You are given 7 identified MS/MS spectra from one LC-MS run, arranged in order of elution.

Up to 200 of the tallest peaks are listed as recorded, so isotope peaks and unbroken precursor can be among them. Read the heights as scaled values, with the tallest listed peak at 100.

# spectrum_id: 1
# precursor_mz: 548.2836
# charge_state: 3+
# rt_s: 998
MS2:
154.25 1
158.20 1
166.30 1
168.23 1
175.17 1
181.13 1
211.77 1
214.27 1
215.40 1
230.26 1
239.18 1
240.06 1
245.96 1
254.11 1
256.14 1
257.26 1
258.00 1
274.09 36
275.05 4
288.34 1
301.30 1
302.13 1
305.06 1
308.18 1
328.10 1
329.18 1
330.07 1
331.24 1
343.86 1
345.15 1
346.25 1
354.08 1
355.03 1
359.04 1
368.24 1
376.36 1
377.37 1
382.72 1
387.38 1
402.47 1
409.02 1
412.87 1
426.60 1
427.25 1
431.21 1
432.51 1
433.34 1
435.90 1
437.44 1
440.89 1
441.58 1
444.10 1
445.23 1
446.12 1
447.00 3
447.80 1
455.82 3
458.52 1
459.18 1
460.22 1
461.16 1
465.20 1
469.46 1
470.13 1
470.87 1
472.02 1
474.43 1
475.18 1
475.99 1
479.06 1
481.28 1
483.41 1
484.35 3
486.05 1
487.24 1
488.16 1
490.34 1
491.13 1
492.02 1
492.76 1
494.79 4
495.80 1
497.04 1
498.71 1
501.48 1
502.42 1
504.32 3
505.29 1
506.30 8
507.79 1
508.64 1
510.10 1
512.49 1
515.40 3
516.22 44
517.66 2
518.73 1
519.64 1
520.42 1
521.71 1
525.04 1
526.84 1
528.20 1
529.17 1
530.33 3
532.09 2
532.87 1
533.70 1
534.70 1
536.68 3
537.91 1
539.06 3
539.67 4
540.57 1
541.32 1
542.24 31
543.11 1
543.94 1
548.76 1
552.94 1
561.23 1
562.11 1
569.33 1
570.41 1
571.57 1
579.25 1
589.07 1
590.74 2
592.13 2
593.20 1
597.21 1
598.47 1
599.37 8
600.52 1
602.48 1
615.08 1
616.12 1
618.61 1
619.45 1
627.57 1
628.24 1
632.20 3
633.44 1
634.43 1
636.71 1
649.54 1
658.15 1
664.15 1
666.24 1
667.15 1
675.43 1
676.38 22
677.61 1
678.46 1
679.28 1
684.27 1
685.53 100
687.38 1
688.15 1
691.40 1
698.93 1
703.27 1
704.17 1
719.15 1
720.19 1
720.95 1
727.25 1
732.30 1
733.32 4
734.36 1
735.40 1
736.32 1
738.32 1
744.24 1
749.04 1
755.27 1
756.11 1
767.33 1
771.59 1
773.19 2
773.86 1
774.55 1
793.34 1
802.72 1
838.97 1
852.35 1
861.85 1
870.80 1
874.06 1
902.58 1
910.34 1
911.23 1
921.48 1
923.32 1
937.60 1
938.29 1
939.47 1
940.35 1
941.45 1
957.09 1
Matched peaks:
* 274.09 = y2+
* 455.82 = b7++
* 506.30 = b8++
* 599.37 = b10++
* 632.20 = y6+
* 676.38 = b12-H2O++
* 685.53 = b12++
* 733.32 = y7+
* 734.36 = y7+ 13C
* 773.19 = b6+
Possible identities: {"[TMT6plex]-QSGLASHTAN[Deamidated]GDVR": 0.85}
Formula: C64[13C]4H112N21[15N]O25
Intensity explained: 50%
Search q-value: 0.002
Species: Mus musculus

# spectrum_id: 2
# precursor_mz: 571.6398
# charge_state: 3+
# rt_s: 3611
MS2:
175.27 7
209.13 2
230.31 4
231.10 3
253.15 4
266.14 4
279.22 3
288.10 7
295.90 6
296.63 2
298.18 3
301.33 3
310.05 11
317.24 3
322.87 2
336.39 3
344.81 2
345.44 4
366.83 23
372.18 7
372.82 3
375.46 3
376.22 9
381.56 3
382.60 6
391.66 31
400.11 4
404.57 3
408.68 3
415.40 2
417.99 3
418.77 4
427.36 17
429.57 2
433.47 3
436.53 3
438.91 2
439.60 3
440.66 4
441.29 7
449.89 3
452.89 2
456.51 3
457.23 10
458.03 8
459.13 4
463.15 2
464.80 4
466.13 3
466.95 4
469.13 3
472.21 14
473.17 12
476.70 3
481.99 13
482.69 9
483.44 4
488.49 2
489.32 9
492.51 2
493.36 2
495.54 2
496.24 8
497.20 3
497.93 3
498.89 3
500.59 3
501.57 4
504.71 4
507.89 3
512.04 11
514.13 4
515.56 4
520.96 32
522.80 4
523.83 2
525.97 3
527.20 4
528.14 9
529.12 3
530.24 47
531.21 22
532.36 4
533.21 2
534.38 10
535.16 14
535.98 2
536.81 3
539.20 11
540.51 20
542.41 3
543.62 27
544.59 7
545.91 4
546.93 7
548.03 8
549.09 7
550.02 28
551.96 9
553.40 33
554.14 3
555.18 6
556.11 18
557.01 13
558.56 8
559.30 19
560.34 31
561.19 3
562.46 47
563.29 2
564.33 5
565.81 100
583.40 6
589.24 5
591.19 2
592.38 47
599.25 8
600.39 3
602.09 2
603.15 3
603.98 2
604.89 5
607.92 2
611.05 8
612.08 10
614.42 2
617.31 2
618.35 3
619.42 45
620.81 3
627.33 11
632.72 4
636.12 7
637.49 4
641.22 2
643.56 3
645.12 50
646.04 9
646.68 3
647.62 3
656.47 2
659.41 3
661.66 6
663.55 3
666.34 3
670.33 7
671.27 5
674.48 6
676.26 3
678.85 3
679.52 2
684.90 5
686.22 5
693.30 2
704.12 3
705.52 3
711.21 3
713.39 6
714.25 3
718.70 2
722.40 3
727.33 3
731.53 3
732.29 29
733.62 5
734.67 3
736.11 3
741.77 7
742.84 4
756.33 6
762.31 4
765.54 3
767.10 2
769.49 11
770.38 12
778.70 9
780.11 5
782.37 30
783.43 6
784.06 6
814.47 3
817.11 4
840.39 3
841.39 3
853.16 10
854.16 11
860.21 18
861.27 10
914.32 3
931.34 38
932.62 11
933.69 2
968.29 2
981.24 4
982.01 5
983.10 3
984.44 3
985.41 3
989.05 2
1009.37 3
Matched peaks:
* 288.10 = y2+
* 391.66 = y7++
* 427.36 = y8++
* 457.23 = b6-H2O++
* 472.21 = b2+
* 530.24 = y5+
* 531.21 = y5+ 13C
* 535.16 = b7++
* 548.03 = y10++
* 565.81 = prec-H2O+++
* 592.38 = b8++
* 619.42 = b3+
* 645.12 = y6+
* 646.04 = y6+ 13C
* 732.29 = b4+
* 782.37 = y7+
* 783.43 = y7+ 13C
* 853.16 = y8+
* 860.21 = b5+
* 861.27 = b5+ 13C
* 931.34 = b6+
Possible identities: {"[TMT6plex]-QNFLQAHN[Deamidated]GQGLR": 0.99}
Formula: C71[13C]4H118N23[15N]O22
Intensity explained: 35%
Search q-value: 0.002
Species: Mus musculus

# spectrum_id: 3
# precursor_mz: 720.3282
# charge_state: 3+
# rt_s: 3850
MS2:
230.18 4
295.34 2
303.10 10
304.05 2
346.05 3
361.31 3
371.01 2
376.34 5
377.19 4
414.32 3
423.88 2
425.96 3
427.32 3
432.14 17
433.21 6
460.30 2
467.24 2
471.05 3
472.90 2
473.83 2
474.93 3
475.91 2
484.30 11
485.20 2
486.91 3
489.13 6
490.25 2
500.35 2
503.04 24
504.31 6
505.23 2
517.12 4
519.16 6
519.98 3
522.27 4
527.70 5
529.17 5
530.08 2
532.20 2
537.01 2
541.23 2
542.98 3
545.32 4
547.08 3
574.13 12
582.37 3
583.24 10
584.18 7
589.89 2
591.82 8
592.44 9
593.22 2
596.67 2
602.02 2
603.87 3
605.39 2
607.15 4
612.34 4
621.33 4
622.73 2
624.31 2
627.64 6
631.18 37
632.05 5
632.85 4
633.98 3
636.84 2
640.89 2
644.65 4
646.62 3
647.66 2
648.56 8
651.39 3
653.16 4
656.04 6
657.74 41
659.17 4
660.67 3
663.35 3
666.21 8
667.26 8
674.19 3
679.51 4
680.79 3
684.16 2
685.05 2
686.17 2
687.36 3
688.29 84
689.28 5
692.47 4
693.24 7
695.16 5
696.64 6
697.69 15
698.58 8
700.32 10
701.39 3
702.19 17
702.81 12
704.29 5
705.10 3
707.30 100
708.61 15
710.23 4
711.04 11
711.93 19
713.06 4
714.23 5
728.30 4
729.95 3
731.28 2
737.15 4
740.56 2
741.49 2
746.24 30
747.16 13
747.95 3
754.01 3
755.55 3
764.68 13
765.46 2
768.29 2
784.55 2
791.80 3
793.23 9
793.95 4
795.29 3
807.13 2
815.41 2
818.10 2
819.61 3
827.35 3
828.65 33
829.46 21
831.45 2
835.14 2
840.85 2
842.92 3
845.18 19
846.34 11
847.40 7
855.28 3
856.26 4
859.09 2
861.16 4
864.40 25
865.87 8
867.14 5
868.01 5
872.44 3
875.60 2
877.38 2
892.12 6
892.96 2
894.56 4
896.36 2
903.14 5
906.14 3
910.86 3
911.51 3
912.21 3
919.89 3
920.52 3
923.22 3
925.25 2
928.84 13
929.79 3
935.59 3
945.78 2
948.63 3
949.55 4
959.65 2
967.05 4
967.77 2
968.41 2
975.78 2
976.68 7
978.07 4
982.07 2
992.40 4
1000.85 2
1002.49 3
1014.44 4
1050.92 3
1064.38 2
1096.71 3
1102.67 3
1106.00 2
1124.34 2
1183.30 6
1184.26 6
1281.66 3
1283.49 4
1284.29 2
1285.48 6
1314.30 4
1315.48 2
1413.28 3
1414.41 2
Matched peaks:
* 303.10 = y2+
* 432.14 = y3+
* 433.21 = y3+ 13C
* 484.30 = b7++
* 503.04 = y4+
* 574.13 = y5+
* 583.24 = b9-H2O++
* 592.44 = b9++
* 631.18 = y6+
* 632.05 = y6+ 13C
* 657.74 = b10++
* 702.81 = y13-H2O++
* 707.30 = b11++
* 711.93 = y13++
* 737.15 = b5+
* 746.24 = y7+
* 747.16 = y7+ 13C
* 764.68 = b12++
* 793.23 = b13++
* 828.65 = b14++
* 845.18 = y8+
* 846.34 = y8+ 13C
* 864.40 = b15++
* 928.84 = b16++
* 1183.30 = b9+
Possible identities: {"[TMT6plex]-M[Oxidation]AGTMETSEMVN[Deamidated]GAAEQR": 0.85, "[TMT6plex]-MAGTM[Oxidation]ETSEMVN[Deamidated]GAAEQR": 0.15}
Formula: C82[13C]4H144N23[15N]O34S3
Intensity explained: 39%
Species: Mus musculus

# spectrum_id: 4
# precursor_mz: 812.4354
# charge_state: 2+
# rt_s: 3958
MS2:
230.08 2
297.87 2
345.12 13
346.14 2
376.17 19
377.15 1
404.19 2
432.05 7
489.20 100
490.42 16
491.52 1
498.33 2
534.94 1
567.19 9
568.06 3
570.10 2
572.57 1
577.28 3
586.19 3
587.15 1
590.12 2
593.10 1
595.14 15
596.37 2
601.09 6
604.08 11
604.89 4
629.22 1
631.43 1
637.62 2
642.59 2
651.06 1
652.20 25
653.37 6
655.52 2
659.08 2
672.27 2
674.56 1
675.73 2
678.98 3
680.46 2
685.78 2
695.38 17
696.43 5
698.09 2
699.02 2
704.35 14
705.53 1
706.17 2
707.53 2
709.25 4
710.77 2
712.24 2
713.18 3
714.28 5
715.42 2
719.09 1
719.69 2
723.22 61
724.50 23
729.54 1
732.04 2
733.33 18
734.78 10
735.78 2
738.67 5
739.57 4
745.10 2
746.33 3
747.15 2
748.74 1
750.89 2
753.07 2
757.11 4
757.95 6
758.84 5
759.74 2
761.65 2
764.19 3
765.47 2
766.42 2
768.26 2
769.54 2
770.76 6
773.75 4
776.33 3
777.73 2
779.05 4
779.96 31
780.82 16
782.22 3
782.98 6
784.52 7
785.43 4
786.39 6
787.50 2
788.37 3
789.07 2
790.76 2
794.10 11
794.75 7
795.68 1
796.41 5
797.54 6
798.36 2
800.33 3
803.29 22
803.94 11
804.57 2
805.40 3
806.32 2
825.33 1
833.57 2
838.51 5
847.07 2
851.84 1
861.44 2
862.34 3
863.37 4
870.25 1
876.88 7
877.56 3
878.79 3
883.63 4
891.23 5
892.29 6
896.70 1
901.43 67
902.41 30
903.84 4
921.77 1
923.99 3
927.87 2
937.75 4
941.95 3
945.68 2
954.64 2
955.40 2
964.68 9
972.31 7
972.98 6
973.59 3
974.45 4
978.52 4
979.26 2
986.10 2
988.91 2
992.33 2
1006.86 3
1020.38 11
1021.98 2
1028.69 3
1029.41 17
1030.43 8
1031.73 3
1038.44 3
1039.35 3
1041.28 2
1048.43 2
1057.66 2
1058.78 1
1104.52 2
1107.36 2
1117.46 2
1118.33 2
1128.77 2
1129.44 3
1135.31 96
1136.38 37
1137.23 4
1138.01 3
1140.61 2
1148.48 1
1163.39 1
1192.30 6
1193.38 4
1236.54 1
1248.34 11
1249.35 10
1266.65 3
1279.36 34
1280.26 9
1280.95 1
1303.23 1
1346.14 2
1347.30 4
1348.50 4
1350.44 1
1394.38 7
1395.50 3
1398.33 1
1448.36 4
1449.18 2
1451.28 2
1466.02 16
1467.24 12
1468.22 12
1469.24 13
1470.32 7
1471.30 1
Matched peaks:
* 345.12 = b1+
* 376.17 = y1+
* 377.15 = y1+ 13C
* 404.19 = a2+
* 432.05 = b2+
* 489.20 = y2+
* 567.19 = a3+
* 595.14 = b3+
* 652.20 = b4+
* 653.37 = b4+ 13C
* 723.22 = b5+
* 733.33 = y4+
* 786.39 = y5-H2O+
* 787.50 = y5-H2O+ 13C
* 891.23 = b7+
* 901.43 = y6+
* 902.41 = y6+ 13C
* 1020.38 = b8+
* 1029.41 = y8+
* 1030.43 = y8+ 13C
* 1118.33 = b9-NH3+
* 1135.31 = b9+
* 1136.38 = b9+ 13C
* 1248.34 = b10+
* 1249.35 = b10+ 13C
* 1279.36 = y10+
* 1280.26 = y10+ 13C
Possible identities: {"[TMT6plex]-N[Deamidated]SYGAPAEDIK[TMT6plex]": 0.99}
Formula: C66[13C]8H116N14[15N]2O24
Intensity explained: 48%
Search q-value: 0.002

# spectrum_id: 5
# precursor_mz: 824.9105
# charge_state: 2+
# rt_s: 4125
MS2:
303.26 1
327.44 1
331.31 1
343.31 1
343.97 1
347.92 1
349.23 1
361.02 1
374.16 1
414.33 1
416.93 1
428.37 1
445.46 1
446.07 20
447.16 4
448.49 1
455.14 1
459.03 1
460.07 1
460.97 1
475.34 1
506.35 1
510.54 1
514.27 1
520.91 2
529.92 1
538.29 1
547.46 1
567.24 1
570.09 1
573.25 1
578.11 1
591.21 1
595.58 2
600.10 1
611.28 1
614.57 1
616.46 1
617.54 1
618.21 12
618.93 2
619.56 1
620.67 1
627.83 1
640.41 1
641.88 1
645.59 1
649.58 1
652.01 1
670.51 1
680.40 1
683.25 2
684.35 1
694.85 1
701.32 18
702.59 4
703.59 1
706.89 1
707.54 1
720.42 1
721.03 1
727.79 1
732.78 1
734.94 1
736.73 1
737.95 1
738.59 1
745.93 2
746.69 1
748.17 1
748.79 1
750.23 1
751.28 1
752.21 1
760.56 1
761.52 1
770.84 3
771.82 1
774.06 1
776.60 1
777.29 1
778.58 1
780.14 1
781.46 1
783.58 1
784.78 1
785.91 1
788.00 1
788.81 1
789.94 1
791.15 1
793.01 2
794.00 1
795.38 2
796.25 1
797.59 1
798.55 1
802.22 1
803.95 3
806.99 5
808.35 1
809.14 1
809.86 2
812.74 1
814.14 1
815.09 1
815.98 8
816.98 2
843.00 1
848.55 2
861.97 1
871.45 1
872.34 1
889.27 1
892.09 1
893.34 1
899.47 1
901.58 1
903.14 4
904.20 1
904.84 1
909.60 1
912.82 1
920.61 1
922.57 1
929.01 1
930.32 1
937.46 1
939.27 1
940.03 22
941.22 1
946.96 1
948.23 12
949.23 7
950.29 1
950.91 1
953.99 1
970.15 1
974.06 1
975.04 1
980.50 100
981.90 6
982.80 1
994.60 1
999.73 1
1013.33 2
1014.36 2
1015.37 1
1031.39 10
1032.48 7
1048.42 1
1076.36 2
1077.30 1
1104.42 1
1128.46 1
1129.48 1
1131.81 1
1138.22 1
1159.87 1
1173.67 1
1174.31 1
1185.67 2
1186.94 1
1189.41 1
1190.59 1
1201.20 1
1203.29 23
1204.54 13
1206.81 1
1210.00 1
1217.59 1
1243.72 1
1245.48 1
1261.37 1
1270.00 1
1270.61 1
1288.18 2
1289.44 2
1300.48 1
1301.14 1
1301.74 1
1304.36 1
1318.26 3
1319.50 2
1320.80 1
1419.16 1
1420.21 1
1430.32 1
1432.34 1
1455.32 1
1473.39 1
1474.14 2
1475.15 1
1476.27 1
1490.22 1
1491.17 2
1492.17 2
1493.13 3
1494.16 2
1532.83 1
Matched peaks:
* 446.07 = b2+
* 447.16 = b2+ 13C
* 618.21 = b4+
* 701.32 = y5+
* 903.14 = y7+
* 904.20 = y7+ 13C
* 948.23 = b7+
* 949.23 = b7+ 13C
* 1013.33 = y8-H2O+
* 1014.36 = y8-H2O+ 13C
* 1031.39 = y8+
* 1032.48 = y8+ 13C
* 1076.36 = b8+
* 1077.30 = b8+ 13C
* 1203.29 = y10+
* 1288.18 = b10+
* 1318.26 = y11+
Possible identities: {"[TMT6plex]-TN[Deamidated]GDQSDQLVWR": 0.95}
Formula: C67[13C]4H110N19[15N]O25
Intensity explained: 31%
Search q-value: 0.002
Species: Mus musculus

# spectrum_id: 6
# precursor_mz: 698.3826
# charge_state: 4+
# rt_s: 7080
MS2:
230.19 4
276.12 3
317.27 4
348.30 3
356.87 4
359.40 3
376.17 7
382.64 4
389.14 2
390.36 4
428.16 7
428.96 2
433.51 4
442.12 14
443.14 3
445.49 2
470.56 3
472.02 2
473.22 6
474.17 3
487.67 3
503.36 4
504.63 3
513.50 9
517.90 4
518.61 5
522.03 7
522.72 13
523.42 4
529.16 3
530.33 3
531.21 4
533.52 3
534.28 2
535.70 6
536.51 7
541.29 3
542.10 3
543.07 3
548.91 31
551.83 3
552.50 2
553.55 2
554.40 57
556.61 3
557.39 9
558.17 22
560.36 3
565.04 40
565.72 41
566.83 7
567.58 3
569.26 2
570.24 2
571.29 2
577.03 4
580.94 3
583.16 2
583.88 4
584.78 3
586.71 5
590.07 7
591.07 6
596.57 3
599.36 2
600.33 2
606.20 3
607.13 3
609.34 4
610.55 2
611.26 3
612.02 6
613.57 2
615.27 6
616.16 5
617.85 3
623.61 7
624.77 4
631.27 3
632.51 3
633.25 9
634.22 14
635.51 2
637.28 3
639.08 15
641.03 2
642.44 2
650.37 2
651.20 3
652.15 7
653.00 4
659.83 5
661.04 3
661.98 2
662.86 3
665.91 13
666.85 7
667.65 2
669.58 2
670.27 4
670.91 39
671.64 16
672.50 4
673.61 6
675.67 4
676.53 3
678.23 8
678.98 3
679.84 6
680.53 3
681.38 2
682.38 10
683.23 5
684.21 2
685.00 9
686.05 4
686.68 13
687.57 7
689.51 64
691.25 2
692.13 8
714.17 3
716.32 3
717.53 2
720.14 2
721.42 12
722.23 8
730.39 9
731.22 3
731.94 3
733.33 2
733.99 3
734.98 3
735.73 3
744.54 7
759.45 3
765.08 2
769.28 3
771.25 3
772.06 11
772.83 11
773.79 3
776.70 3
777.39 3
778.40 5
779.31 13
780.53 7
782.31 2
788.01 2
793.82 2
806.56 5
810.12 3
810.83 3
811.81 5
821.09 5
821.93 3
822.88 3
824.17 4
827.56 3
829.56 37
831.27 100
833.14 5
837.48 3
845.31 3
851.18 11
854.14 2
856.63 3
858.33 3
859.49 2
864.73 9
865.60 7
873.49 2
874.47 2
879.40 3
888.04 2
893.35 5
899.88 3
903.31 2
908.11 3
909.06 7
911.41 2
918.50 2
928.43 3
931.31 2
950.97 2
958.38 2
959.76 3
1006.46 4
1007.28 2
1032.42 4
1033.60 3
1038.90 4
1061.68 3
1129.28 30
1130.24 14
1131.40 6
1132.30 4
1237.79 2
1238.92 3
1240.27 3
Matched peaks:
* 276.12 = y2+
* 442.12 = b2+
* 443.14 = b2+ 13C
* 513.50 = a3+
* 565.72 = y10++
* 772.83 = y12++
* 777.39 = y6+
* 829.56 = y13++
* 831.27 = b12++
* 864.73 = y14++
* 873.49 = b6+
* 1061.68 = b8+
Possible identities: {"[TMT6plex]-VLVATC[Carbamidomethyl]TSANGK[TMT6plex]PPSAVSWETR isolated at M+1": 0.98}
Formula: C116[13C]8H203N31[15N]2O37S
Intensity explained: 18%
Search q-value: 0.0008
Species: Mus musculus

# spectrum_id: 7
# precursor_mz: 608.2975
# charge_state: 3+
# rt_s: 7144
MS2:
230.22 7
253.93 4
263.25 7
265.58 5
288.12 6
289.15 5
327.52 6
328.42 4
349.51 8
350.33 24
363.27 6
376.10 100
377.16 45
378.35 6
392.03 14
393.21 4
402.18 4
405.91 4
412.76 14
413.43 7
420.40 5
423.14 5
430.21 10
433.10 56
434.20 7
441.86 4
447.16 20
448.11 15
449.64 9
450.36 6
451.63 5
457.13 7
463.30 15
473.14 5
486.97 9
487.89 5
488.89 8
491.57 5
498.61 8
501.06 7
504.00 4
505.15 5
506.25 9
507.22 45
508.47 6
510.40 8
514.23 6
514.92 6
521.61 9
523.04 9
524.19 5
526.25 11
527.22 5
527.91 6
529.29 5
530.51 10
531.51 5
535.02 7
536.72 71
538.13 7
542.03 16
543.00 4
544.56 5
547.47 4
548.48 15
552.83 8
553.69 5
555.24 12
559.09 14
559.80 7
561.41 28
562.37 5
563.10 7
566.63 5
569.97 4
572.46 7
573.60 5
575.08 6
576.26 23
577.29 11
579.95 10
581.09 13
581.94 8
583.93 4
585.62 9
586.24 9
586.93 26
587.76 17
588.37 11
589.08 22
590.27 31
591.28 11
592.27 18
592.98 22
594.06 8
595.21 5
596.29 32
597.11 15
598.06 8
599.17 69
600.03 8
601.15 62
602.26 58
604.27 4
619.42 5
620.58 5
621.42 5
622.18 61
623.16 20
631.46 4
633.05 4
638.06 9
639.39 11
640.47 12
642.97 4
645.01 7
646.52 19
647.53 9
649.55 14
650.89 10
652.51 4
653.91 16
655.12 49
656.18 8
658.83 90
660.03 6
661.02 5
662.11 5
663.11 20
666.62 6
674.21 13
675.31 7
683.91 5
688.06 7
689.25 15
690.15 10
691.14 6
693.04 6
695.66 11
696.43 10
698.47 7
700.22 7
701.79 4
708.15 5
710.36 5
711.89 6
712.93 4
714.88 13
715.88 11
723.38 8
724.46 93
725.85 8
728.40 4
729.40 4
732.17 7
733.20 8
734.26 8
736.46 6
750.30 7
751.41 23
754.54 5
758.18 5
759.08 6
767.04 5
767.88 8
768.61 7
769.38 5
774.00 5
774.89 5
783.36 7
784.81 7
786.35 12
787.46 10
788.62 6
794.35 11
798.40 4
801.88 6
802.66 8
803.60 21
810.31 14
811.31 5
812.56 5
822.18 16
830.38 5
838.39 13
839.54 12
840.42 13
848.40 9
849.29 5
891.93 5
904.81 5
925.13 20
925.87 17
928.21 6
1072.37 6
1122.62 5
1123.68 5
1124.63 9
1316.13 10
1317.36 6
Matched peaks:
* 376.10 = y1+
* 430.21 = b2-H2O+
* 463.30 = b7++
* 505.15 = b3+
* 507.22 = y2+
* 536.72 = b8++
* 592.27 = b4+ or b9-H2O++
* 601.15 = b9++
* 622.18 = y3+
* 623.16 = y3+ 13C
* 658.83 = b10++
* 663.11 = b5+
* 724.46 = b11++
* 734.26 = y4-NH3+
* 751.41 = y4+
* 810.31 = b6+
* 811.31 = b6+ 13C
* 1072.37 = b8+
Possible identities: {"[TMT6plex]-M[Oxidation]AGSAFDFEN[Deamidated]MK[TMT6plex]": 0.99}
Formula: C74[13C]8H125N15[15N]2O25S2
Intensity explained: 27%
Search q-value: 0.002
Species: Mus musculus

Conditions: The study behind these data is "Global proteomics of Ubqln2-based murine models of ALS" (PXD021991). The study's record names Homo sapiens and Mus musculus. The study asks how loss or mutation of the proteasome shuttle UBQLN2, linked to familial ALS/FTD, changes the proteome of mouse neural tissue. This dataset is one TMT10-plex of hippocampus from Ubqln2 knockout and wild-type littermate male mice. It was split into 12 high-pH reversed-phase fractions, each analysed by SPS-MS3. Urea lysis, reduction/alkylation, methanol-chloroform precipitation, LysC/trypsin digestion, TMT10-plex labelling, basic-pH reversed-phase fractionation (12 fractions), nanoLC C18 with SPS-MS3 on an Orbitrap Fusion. The sample: material: hippocampus; tmt channels: Ubqln2 knockout and wild type littermates mixed; method: TMT10-plex SPS-MS3, Orbitrap Fusion; fraction: 7. The sample was digested using trypsin. Fragmentation was done with CID. MS2 resolution: low (0.5 m/z tolerance).